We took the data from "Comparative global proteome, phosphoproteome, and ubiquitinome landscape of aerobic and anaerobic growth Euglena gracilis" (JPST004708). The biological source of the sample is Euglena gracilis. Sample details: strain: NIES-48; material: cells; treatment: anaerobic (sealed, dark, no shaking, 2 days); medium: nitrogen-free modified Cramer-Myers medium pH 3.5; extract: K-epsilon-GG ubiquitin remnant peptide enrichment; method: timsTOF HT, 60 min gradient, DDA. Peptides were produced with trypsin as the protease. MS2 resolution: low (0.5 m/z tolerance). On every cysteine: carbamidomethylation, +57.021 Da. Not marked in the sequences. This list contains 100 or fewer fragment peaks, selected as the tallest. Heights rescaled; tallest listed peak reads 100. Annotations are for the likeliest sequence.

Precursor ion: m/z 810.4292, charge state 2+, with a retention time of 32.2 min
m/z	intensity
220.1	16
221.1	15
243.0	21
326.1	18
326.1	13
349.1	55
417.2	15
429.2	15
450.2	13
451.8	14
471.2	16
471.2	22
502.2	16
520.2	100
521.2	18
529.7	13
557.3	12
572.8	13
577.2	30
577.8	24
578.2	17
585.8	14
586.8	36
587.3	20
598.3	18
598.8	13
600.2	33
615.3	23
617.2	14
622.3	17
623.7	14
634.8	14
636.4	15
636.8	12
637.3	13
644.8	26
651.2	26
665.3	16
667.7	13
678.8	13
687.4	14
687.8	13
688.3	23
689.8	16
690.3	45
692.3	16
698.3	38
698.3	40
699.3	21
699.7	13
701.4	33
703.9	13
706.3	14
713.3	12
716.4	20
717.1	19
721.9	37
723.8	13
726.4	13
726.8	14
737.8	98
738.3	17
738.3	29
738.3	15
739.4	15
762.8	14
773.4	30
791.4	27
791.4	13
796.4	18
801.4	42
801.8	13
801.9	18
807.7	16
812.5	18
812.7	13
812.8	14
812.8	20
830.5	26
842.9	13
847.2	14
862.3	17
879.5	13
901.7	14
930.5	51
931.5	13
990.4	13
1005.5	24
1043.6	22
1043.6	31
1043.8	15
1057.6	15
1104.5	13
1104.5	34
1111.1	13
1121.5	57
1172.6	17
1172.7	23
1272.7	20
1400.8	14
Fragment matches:
- 220.1: y2
- 349.1: y3
- 577.2: y5
- 690.3: y6
- 791.4: y7
- 1005.5: y9
- 615.3: b5
- 716.4: b6
- 930.5: b8
- 1043.6: b9
- 1172.7: b10
- 586.8: b10^2
- 1400.8: b12
- 701.4: b12^2
- 773.4: y7-18
- 598.3: b5-17
- 698.3: b6-18
- 587.3: a5
- 688.3: a6
- 801.4: prec-18^2
- 931.5: b8 13C
Likeliest peptide: TLTGK[GG]TITLEVESN 99%
Modifications: a diglycine remnant of ubiquitin on K5; Error: +1.5 ppm; Share of listed intensity explained: 28%; Bond coverage: 8 of 13; Peptide ends: one end was not made by the enzyme; Order not shown by the fragments: T1-K5, S13-N14